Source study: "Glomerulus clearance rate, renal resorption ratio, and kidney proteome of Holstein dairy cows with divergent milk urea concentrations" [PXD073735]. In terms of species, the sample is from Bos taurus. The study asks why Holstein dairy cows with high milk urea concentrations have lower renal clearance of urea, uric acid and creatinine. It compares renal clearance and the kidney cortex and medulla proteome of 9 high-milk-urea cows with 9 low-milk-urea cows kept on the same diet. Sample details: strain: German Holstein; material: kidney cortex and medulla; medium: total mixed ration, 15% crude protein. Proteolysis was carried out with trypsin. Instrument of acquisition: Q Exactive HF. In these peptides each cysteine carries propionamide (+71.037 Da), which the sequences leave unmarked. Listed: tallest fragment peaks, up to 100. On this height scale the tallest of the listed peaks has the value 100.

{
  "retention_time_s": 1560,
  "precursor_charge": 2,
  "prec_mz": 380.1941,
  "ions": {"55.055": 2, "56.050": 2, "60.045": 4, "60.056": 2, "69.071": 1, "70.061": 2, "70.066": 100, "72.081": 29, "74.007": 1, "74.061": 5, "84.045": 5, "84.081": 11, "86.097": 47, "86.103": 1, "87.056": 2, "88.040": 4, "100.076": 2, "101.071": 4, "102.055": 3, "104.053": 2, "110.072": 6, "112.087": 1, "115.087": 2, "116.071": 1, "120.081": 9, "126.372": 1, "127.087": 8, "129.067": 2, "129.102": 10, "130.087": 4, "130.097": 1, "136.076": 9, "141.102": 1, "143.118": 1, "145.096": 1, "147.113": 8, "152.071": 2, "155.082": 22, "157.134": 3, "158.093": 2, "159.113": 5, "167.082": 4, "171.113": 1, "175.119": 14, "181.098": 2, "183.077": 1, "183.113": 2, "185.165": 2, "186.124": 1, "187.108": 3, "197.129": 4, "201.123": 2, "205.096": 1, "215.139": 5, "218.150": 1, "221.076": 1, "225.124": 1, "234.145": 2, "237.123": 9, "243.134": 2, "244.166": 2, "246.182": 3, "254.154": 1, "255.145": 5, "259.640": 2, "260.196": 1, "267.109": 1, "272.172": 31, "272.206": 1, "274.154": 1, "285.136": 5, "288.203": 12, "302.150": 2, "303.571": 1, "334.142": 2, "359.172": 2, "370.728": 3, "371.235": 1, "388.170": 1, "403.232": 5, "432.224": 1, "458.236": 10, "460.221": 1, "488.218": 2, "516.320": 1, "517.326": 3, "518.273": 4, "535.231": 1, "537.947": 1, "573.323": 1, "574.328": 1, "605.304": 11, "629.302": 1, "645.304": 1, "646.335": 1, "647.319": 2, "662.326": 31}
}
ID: PGFGEPR - 99%
Modifications: none
Chemical formula: C34H50N10O10
Calculated mass: 758.3711 Da
Precursor mass error: +3.3 ppm
Intensity explained: 49%
Backbone bonds with an ion: 6 of 6
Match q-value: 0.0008
Annotation: 175.119: y(1); 272.172: y(2); 458.236: y(4); 605.304: y(5); 662.326: y(6); 155.082: b(2); 302.150: b(3); 359.172: b(4); 488.218: b(5); 158.093: y(1)-NH3; 255.145: y(2)-NH3; 645.304: y(6)-NH3; 127.087: a(2); 274.154: a(3); 460.221: a(5); 205.096: internal-GF; 334.142: internal-FGE; 70.066: imm(P); 84.045: imm(E-H2O); 102.055: imm(E); 112.087: imm(R-NH3); 120.081: imm(F)